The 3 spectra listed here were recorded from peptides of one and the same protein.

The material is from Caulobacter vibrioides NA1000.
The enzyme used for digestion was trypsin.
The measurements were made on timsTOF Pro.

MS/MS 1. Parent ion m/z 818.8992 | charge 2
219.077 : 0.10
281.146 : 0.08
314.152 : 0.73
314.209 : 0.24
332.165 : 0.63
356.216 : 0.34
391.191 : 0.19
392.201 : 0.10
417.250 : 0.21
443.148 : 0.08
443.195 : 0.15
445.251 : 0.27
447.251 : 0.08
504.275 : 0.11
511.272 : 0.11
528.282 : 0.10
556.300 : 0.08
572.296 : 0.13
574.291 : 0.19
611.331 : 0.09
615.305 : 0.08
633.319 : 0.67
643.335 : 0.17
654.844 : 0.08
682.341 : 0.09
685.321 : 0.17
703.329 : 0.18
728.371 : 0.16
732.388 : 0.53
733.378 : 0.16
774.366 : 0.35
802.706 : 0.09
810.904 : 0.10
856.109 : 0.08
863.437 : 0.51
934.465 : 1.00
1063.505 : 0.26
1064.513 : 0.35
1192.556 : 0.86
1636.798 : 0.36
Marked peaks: 391.191 y3 | 504.275 y4 | 633.319 y5 | 732.388 y6 | 863.437 y7 | 934.465 y8 | 1063.505 y9 | 1192.556 y10 | 219.077 b2 | 332.165 b3 | 445.251 b4 | 574.291 b5 | 703.329 b6 | 774.366 b7 | 615.305 y5-H2O | 314.152 b3-H2O | 685.321 b6-H2O | 417.250 a4 | 1636.798 precursor | 314.209 internal-SLL | 356.216 internal-LLE
Assignment: MSLLEEAMVELTDR
P(correct): 99%
Could also be: nothing close

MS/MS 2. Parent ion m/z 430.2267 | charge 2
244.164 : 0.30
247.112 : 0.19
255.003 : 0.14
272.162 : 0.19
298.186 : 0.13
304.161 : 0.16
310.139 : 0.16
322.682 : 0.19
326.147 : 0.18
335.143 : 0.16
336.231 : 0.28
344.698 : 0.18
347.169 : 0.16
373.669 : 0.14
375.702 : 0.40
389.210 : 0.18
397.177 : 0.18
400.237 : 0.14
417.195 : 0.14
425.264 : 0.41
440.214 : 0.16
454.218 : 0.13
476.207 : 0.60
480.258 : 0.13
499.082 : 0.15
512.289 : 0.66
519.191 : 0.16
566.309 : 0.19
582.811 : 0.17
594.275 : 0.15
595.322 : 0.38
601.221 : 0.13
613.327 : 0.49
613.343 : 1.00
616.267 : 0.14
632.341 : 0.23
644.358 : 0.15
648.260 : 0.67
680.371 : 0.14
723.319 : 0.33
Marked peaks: 425.264 y3 | 512.289 y4 | 613.343 y5 | 247.112 b2 | 595.322 y5-H2O | 326.147 internal-TSH
Assignment: M[+15.9949]VTSHLR
P(correct): 90%
Could also be: nothing close

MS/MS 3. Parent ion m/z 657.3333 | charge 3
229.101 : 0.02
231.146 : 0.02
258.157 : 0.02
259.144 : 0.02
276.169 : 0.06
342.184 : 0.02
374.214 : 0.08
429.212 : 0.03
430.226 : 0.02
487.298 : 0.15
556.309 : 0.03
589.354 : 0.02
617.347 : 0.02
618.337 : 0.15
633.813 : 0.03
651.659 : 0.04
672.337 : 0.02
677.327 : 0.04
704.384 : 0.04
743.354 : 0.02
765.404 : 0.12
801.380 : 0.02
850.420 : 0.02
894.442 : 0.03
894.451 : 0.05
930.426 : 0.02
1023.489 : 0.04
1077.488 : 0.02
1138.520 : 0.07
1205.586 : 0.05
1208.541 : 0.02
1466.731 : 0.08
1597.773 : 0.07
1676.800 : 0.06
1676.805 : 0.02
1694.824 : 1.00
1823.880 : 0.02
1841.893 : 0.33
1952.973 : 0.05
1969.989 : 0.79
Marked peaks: 374.214 y3 | 487.298 y4 | 618.337 y5 | 765.404 y6 | 894.451 y7 | 1023.489 y8 | 1138.520 y9 | 633.813 y10^2 | 677.327 y11^2 | 1466.731 y12 | 1597.773 y13 | 1694.824 y14 | 1841.893 y15 | 276.169 b2 | 617.347 b5 | 704.384 b6 | 1205.586 b10 | 1676.805 y14-H2O | 1823.880 y15-H2O | 258.157 b2-H2O | 259.144 b2-NH3 | 589.354 a5 | 651.659 precursor-NH3^3 | 1969.989 precursor | 229.101 internal-PM | 342.184 internal-PML | 672.337 internal-PMLSKD
Assignment: KFPMLSKDEEFMLAQR
P(correct): 99%
Could also be: nothing close

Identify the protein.
RNA polymerase sigma factor RpoH (rpoH, B8H3C3).

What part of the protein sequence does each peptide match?
KFPMLSKDEEFMLAQR (24-39), MVTSHLR (52-58), MSLLEEAMVELTDR (224-237).

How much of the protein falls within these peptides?
37 of 295 residues (13%).